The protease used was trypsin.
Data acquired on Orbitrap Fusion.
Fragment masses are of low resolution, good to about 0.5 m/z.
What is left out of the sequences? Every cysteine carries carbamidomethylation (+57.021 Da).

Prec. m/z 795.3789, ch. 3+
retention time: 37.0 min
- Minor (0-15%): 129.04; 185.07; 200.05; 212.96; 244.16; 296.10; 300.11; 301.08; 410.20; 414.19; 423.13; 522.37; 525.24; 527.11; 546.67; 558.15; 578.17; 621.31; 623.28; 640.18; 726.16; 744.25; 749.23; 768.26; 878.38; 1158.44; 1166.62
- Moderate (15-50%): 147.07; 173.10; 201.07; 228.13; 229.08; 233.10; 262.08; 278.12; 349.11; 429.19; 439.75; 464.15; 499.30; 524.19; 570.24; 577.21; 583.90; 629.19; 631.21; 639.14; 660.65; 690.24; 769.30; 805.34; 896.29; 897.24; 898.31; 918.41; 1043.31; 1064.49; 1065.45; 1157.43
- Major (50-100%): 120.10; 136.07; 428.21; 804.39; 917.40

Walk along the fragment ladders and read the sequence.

Converting the precursor at m/z 795.3789 (3+) to neutral mass gives 2383.115 Da.

y-ion series, C-terminus onward, starting at 19.018 (water plus a proton):
y1 147.07: +128.05 = K/Q
y2 278.12: +131.05 = M
y3 349.11: +70.99 = A
y4 464.15: +115.04 = D
y5 577.21: +113.06 = L/I
y6 690.24: +113.03 = L/I
y7 804.39: +114.15 = N
y8 917.40: +113.01 = L/I
y9 1064.49: +147.09 = F
The last y ion falls 1319.63 short of MH+, which corresponds to a gap (residues unknown)

b-ion ladder, read starting at the N-terminus, from a single proton (1.007):
b? 296.10: +295.09 = a gap (residues unknown)
b? 524.19: +228.09 = perhaps D + L/I, or E + V, or M + P, or N + N (order unknown)
b? 639.14: +114.95 = D
b? 768.26: +129.12 = E
b? 896.29: +128.03 = K/Q
b? 1043.31: +147.02 = F
b? 1157.43: +114.12 = N

Joining the ladders at b 1157.43 and y 1064.49: 163.21 = Y

Reading, N- to C-terminus: [295.09 Da][228.09 Da]DE(K/Q)FNYFLNLLDAM(K/Q) (unresolved stretches are given as masses). L is written for L/I.

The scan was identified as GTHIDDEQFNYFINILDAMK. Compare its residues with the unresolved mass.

295.09 = GTH (calculated 295.128)
228.09 = ID (calculated 228.111)
Its calculated mass is 2383.115 Da, and the precursor gives 2383.115.

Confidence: 99%
Peak annotations: 120.10 = F immonium; 129.04 = y1-H2O; 136.07 = Y immonium; 147.07 = y1; 278.12 = y2; 296.10 = b3; 349.11 = y3; 464.15 = y4; 522.37 = b9²⁺; 524.19 = b5; 570.24 = b10-H2O²⁺; 577.21 = y5; 578.17 = y5 13C; 639.14 = b6; 660.65 = b11²⁺; 690.24 = y6; 768.26 = b7; 804.39 = y7; 805.34 = y7 13C; 878.38 = b8-H2O; 896.29 = b8; 897.24 = b8 13C; 917.40 = y8; 918.41 = y8 13C; 1043.31 = b9; 1064.49 = y9; 1065.45 = y9 13C; 1157.43 = b10; 1158.44 = b10 13C